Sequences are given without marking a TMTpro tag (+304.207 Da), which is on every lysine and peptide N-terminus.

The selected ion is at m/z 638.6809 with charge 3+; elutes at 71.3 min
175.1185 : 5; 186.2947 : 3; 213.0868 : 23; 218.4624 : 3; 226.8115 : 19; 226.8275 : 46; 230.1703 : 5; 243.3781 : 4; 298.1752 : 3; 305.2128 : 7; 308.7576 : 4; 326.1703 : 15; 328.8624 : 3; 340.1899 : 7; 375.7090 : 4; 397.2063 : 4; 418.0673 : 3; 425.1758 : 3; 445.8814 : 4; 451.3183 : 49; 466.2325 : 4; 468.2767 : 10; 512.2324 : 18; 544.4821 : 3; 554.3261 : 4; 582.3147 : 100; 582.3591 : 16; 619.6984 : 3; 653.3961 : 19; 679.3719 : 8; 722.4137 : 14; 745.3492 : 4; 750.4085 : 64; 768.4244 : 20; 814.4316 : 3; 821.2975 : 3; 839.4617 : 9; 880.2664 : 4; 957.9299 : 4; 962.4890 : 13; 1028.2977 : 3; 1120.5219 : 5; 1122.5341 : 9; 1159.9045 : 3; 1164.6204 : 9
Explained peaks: 451.3183 y1 +K, 582.3591 y2 +M, 653.3961 y3 +A, 768.4244 y4 +D, 839.4617 y5 +A, 1164.6204 y8 +PDL, 468.2767 b1 +Y, 582.3147 b2 +N, 679.3719 b3 +P, 750.4085 b4 +A, 962.4890 b6 +PD, 375.7090 y4-H2O++, 554.3261 a2, 722.4137 a4, 213.0868 int(PD), 326.1703 int(PDL), 397.2063 int(APDL), 512.2324 int(PDLAD), 305.2128 whole tag
Leading candidate: YNPAPDLADAMK
Conf.: 99%
PTMs: only the fixed ones | Molecular formula: C73[13C]14H138N16[15N]4O25S | Mass error: -0.3 ppm | Cleavages seen: 10 of 11 | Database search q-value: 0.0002

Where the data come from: Protease used: trypsin. The instrument was Orbitrap Fusion Lumos.